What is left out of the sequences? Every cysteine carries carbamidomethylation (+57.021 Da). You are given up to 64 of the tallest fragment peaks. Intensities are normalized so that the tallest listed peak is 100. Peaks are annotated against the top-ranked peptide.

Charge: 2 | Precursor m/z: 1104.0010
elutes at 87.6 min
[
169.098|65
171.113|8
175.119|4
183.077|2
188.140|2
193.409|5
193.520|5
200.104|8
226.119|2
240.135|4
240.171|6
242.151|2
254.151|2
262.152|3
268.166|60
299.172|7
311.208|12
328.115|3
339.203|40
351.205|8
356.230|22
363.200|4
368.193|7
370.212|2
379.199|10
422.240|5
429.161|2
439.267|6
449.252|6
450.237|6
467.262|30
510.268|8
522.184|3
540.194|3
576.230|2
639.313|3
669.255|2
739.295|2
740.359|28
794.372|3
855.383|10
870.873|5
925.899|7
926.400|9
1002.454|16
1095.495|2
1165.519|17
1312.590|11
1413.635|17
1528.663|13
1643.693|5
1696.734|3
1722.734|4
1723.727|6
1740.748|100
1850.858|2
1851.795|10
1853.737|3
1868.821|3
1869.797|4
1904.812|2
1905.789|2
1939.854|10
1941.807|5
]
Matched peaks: 175.119: y1; 262.152: y2; 363.200: y3; 510.268: y4; 639.313: y5; 740.359: y6; 855.383: y7; 1002.454: y8; 1165.519: y9; 1312.590: y10; 1413.635: y11; 1528.663: y12; 1643.693: y13; 1740.748: y14; 870.873: y14++; 1939.854: y16; 169.098: b2; 268.166: b3; 339.203: b4; 467.262: b5; 794.372: b8; 1722.734: y14-H2O; 1723.727: y14-NH3; 925.899: y15-H2O++; 926.400: y15-NH3++; 449.252: b5-H2O; 450.237: b5-NH3; 240.171: a3; 311.208: a4; 439.267: a5; 1095.495: precursor-NH3++; 171.113: AV internal; 200.104: AQ internal; 226.119: QP internal; 242.151: AVA internal; 299.172: VAQ internal; 328.115: PDD internal; 370.212: AVAQ internal; 429.161: PDDT internal; 576.230: PDDTF internal; 739.295: PDDTFY internal
Proposed peptide: PAVAQPDDTFYFDTEFTSR
Posterior probability: 99%
Elemental formula: C100H139N23O34; Explained intensity: 83%; Cleavages seen: 17 of 18; Protein: Ribosomal protein S6 kinase alpha-1 (RPS6KA1, Q15418); Protein positions: 340-358; Precursor neutral mass: 2205.987 Da

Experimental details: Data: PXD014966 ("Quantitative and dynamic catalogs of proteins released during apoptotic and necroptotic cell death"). This sample is of Homo sapiens origin. Conditions of this sample: time: 7 h; method: label-free. Proteolytic enzyme: trypsin. The peptide ions were fragmented by HCD.